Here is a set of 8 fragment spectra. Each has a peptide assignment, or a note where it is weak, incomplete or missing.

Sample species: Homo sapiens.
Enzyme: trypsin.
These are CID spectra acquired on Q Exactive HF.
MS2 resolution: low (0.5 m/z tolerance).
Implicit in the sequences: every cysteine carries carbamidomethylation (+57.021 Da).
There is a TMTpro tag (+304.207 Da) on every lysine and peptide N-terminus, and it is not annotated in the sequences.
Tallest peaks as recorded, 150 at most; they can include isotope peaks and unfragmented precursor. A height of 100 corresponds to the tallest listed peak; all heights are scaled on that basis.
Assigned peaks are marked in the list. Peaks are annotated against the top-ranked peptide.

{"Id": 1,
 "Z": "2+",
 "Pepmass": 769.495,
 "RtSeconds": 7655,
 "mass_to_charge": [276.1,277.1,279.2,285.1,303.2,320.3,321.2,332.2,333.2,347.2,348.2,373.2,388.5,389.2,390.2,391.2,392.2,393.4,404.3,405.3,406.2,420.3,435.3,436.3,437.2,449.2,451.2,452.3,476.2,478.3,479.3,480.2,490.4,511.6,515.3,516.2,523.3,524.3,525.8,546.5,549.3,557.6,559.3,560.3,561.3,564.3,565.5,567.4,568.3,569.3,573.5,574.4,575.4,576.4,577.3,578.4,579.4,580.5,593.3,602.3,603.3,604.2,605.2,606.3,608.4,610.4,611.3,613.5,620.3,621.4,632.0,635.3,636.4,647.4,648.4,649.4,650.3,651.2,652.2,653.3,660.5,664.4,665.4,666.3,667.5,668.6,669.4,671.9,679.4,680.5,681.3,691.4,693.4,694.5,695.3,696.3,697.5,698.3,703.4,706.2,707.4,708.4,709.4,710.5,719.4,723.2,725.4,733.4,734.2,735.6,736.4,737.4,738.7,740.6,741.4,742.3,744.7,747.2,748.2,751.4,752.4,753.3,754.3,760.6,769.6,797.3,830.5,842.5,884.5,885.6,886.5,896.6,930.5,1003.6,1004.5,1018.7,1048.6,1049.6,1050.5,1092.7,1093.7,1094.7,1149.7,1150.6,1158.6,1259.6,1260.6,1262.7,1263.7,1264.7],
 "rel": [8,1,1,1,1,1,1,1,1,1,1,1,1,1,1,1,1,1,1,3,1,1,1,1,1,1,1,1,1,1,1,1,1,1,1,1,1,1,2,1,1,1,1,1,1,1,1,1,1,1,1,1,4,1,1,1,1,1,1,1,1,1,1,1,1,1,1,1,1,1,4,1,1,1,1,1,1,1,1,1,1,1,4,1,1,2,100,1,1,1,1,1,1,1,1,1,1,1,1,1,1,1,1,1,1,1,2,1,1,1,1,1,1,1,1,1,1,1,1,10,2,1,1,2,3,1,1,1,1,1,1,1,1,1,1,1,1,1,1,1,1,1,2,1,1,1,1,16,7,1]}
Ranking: no confident match
Observed mass: 1536.975 Da

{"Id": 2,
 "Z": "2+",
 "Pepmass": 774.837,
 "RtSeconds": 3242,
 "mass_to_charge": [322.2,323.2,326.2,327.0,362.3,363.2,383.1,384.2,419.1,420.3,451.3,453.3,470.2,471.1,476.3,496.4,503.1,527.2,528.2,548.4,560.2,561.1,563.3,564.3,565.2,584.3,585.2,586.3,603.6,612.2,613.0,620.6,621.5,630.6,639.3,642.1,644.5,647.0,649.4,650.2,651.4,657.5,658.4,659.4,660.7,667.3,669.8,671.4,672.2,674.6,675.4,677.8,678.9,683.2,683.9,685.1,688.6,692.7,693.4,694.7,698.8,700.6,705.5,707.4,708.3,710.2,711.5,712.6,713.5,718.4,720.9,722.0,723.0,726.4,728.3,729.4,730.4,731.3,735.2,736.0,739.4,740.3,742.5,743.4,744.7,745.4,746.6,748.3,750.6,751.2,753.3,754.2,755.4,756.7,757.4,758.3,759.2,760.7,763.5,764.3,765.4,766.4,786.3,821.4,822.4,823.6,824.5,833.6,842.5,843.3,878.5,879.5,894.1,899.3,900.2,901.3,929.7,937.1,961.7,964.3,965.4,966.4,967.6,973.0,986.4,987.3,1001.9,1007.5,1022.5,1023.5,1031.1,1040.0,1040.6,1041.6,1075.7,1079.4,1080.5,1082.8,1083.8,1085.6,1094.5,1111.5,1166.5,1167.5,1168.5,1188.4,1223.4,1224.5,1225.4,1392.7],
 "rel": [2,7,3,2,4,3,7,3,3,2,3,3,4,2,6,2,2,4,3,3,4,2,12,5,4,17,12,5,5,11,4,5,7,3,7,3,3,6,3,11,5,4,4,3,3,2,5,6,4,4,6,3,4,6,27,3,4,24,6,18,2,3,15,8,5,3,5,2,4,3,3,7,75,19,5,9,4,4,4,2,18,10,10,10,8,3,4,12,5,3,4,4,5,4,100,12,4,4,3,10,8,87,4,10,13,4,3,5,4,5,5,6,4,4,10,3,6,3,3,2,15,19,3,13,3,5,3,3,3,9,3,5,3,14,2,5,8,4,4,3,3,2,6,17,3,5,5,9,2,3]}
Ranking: no confident match
Observed mass: 1547.659 Da

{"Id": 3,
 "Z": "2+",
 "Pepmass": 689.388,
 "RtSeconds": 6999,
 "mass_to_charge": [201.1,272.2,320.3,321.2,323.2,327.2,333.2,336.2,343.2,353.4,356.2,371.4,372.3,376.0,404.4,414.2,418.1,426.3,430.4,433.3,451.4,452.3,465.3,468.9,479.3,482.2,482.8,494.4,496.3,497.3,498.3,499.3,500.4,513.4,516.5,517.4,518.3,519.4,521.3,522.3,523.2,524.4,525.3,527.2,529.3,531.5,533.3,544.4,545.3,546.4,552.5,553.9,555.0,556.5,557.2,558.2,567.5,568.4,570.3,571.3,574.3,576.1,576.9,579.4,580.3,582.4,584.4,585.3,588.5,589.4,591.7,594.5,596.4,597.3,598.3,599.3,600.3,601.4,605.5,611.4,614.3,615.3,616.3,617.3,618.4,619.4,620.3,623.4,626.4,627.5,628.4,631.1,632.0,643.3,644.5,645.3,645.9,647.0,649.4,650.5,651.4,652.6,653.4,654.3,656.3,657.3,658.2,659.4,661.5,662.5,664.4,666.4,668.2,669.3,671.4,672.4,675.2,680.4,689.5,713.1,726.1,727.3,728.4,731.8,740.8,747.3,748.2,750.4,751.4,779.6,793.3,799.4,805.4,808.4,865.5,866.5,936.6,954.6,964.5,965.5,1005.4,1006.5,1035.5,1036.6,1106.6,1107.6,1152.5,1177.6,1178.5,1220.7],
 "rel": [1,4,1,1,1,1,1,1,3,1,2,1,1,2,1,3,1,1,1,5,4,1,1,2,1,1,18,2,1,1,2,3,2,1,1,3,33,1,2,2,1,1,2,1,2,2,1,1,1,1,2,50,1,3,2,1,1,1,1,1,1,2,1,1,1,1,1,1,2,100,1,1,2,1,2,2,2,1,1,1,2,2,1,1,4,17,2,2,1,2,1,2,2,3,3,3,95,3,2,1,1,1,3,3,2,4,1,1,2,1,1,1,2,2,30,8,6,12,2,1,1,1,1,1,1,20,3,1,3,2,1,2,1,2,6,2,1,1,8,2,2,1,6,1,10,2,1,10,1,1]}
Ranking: no peptide assigned
Observed mass: 1376.761 Da

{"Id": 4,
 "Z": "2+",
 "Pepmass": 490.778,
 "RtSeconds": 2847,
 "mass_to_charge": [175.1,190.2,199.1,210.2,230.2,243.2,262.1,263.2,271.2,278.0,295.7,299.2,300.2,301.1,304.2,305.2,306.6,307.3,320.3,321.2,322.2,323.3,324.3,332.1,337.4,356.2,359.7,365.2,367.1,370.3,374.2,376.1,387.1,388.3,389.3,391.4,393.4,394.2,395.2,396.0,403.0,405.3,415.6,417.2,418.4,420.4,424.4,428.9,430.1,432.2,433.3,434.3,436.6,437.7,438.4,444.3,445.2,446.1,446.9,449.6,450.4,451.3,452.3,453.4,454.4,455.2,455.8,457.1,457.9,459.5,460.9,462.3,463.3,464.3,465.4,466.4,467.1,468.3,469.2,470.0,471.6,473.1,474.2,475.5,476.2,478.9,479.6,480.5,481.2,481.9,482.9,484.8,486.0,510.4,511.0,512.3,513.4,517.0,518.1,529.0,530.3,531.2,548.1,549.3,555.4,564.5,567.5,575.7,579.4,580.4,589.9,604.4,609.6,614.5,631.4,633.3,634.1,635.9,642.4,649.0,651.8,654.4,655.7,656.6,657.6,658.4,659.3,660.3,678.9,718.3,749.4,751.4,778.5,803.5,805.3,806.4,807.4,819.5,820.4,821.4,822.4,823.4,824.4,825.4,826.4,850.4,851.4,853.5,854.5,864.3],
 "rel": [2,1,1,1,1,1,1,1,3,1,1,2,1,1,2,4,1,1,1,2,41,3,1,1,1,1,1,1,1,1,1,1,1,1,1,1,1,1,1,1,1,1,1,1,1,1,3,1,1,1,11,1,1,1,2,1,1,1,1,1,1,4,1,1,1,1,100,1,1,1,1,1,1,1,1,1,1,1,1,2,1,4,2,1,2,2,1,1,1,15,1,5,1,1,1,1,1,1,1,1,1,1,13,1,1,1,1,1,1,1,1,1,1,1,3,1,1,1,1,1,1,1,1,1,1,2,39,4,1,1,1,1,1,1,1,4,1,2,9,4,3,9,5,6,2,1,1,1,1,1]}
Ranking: not identified
Observed mass: 979.541 Da

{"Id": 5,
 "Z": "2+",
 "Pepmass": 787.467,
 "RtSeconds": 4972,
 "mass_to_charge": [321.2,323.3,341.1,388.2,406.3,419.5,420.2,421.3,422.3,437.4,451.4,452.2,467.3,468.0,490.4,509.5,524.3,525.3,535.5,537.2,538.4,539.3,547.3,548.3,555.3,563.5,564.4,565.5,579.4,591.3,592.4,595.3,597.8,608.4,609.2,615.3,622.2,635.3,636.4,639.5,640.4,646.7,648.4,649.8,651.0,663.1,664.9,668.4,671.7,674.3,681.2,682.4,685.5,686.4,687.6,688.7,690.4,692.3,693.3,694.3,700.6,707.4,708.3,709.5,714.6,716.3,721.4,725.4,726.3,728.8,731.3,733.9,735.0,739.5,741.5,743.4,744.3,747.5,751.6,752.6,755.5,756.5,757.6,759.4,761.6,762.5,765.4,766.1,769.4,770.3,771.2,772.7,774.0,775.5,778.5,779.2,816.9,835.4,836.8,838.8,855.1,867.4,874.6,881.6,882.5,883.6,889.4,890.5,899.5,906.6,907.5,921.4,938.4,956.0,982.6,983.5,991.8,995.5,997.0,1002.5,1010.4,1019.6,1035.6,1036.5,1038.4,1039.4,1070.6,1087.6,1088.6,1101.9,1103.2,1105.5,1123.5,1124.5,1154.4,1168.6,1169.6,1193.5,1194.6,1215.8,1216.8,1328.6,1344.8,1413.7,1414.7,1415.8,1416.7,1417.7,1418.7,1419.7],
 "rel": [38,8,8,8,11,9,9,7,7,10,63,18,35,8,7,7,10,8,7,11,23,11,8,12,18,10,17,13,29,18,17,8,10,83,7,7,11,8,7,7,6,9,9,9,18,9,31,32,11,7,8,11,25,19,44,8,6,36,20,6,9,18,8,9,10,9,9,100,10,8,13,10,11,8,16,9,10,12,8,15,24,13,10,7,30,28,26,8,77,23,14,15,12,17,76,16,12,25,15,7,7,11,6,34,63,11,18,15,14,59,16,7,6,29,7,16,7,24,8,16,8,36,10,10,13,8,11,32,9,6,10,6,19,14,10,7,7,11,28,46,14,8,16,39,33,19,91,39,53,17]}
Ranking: unassigned
Observed mass: 1572.919 Da

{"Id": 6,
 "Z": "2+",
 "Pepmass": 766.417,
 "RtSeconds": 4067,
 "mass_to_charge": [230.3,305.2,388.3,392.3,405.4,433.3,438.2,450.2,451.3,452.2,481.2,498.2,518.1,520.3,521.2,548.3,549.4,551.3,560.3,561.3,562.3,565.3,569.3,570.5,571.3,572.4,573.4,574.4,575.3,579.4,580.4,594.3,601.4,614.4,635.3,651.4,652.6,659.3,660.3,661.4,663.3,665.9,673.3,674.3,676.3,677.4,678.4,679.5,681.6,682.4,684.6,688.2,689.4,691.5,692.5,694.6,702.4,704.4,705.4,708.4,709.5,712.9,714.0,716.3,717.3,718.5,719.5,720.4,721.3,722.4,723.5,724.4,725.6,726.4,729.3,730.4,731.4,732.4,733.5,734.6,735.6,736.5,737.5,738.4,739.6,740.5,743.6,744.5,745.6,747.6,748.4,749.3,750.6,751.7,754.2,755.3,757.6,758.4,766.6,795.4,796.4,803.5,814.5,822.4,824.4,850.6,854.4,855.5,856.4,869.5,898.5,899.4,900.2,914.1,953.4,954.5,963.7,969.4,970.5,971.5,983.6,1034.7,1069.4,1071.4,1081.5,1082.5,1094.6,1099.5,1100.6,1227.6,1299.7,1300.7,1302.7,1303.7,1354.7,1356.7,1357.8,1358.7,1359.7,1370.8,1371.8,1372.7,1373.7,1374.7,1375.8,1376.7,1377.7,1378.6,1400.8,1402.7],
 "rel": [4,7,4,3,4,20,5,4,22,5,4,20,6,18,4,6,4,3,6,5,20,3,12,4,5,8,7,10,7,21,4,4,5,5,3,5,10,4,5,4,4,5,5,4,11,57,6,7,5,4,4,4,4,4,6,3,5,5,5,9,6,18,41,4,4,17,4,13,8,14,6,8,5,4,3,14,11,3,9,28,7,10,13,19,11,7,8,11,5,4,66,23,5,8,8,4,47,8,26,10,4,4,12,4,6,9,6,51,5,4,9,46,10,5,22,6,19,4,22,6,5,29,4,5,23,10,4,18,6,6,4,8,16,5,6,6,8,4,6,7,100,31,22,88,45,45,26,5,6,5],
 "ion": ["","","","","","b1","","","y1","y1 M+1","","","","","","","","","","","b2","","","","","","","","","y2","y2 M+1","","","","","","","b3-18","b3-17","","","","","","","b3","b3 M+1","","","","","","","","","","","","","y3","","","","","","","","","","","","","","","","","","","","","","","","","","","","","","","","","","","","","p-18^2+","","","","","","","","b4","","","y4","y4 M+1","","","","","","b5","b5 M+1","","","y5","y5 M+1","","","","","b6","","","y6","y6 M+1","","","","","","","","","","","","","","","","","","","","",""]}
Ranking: {"QEDFEQK": 0.90}
Chemical formula: C55[13C]14H108N12[15N]4O22; Intensity explained: 22%; Organism: Homo sapiens; Observed mass: 1530.819 Da

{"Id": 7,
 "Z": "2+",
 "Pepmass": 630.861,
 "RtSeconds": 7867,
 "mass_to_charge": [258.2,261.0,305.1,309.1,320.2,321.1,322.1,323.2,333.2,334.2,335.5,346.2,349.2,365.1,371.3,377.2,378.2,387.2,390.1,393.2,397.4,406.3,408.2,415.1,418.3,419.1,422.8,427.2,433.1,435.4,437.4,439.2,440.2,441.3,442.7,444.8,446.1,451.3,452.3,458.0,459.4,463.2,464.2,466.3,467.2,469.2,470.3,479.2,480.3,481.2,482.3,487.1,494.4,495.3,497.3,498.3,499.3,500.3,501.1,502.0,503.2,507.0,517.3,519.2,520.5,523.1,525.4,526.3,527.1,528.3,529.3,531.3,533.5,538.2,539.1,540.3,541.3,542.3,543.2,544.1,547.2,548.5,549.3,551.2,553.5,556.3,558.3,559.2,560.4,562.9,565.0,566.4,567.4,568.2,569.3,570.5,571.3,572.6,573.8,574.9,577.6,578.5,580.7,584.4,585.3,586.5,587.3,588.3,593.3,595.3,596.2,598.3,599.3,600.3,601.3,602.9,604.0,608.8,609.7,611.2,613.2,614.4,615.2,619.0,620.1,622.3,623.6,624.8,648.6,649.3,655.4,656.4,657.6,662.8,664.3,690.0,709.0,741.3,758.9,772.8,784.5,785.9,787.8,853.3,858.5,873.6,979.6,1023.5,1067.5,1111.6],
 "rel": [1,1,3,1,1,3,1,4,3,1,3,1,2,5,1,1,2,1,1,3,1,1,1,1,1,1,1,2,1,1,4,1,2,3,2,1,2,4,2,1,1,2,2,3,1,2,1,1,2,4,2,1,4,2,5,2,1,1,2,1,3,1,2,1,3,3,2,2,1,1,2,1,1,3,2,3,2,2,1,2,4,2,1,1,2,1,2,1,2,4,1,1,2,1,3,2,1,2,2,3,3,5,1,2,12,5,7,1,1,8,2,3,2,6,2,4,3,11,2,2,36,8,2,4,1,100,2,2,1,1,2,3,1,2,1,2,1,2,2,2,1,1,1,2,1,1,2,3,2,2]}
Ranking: none found
Observed mass: 1259.707 Da

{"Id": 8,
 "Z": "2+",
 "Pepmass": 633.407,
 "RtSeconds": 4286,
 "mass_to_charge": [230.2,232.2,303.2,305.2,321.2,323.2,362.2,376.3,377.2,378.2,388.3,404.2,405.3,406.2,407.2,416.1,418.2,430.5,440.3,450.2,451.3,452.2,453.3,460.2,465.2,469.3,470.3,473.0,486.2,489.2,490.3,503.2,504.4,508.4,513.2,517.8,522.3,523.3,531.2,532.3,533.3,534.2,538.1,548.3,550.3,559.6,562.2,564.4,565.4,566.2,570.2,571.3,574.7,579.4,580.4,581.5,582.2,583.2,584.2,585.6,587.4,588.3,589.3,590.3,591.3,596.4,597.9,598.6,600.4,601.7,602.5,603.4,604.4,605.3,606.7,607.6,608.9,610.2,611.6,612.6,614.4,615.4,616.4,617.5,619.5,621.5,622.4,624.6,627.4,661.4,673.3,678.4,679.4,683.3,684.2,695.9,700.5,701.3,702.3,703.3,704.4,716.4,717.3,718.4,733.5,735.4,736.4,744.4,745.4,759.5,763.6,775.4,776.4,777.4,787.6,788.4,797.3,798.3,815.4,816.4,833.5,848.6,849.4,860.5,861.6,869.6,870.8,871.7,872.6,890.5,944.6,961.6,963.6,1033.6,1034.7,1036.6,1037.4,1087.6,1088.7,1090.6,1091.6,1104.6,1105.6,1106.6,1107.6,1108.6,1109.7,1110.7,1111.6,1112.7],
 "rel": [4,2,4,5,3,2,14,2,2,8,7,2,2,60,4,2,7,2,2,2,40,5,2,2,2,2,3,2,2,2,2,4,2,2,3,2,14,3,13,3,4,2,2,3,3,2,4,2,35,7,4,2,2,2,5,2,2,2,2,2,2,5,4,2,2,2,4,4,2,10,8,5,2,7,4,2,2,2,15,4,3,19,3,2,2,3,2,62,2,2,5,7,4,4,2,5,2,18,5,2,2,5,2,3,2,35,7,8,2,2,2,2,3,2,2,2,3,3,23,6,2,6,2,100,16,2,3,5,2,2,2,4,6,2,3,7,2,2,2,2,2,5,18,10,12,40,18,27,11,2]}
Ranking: unknown
Observed mass: 1264.799 Da